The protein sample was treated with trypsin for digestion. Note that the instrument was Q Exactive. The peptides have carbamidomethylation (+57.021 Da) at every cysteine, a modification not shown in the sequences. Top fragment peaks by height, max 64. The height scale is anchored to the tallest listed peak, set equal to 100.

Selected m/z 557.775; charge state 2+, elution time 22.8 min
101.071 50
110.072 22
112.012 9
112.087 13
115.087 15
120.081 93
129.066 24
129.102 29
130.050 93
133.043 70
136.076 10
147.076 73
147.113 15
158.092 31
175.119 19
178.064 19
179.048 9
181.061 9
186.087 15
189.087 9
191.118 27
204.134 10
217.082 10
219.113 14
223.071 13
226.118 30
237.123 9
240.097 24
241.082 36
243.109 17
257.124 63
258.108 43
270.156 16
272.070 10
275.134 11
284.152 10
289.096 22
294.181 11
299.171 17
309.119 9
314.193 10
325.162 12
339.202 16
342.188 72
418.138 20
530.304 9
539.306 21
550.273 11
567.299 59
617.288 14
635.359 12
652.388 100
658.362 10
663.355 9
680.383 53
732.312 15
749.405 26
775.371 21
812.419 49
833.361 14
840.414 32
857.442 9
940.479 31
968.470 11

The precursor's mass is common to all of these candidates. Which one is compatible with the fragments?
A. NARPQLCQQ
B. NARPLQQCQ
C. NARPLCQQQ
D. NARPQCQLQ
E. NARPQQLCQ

Answer: A
b and y ions matched: 9 for A, 5 for B, 6 for C, 6 for D and 6 for E.

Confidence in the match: firm
Assigned peaks: 101.071 -> immonium Q, 112.087 -> immonium R-NH3, 129.066 -> y1-H2O, 130.050 -> y1-NH3, 133.043 -> immonium C(cam), 147.076 -> y1, 158.092 -> a2, 186.087 -> b2, 257.124 -> y2-H2O, 258.108 -> y2-NH3, 275.134 -> y2, 284.152 -> b5++, 314.193 -> a3, 325.162 -> b3-NH3, 339.202 -> internal-PQL, 342.188 -> b3, 418.138 -> y3-NH3, 539.306 -> a5, 550.273 -> b5-NH3, 567.299 -> b5, 652.388 -> a6, 663.355 -> b6-NH3, 680.383 -> b6, 812.419 -> a7, 840.414 -> b7, 940.479 -> a8, 968.470 -> b8